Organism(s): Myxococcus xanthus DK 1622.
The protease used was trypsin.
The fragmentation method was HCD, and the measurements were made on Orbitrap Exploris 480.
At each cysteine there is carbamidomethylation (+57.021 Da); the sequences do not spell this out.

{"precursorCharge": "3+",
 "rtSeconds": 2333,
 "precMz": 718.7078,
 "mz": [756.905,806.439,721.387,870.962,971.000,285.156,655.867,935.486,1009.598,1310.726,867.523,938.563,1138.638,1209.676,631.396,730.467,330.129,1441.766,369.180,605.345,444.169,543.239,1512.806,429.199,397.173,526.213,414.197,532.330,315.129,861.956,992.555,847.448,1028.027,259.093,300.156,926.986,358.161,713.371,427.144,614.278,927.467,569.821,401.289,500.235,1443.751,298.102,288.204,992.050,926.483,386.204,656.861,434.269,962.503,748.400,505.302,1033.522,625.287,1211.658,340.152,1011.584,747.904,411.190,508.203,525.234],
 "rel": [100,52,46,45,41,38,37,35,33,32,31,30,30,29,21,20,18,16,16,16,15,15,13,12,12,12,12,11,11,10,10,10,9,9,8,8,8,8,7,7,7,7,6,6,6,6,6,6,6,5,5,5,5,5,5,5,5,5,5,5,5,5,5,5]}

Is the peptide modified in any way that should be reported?
No, none to report.

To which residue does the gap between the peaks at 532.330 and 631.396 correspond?
The spacing of 99.066 matches valine (V), whose residue mass is 99.068.

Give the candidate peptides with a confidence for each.
- VNAEEVAMTAEAAHVVMLLR: 99%

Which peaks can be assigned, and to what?
y2 +LR (288.204), y3 +L (401.289), y4 +M (532.330), y5 +V (631.396), y6 +V (730.467), y7 +H (867.523), y7²⁺ (434.269), y8 +A (938.563), y9 +A (1009.598), y9²⁺ (505.302), y10 +E (1138.638), y10²⁺ (569.821), y11 +A (1209.676), y11²⁺ (605.345), y12 +T (1310.726), y12²⁺ (655.867), y13 +M (1441.766), y13²⁺ (721.387), y14 +A (1512.806), y14²⁺ (756.905), y15²⁺ +V (806.439), y16²⁺ +E (870.962), y17²⁺ +E (935.486), y18²⁺ +A (971.000), y19²⁺ +N (1028.027), b3 +VNA (285.156), b4 +E (414.197), b5 +E (543.239), y14-H2O²⁺ (747.904), y14-NH3²⁺ (748.400), y16-H2O²⁺ (861.956), y17-H2O²⁺ (926.483), b4-NH3 (397.173), b5-H2O (525.234), b5-NH3 (526.213), b6-NH3 (625.287), a4 (386.204), internal EE (259.093), internal EVA (300.156), internal NAE (315.129), internal AEE (330.129), internal EEV-H2O (340.152), internal EEV (358.161), internal AEEV (429.199), y17-H2O²⁺ 13C (926.986)

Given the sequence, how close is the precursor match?
With a calculated m/z of 718.7064, the error comes to +2.0 ppm.

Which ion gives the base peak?
That peak, m/z 756.905, is y14²⁺: the last 14 residues (AMTAEAAHVVMLLR), charge 2+.

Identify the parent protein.
arsenite-transporting ATPase (MXAN_4294, Q1D4F4), residues 102 to 121.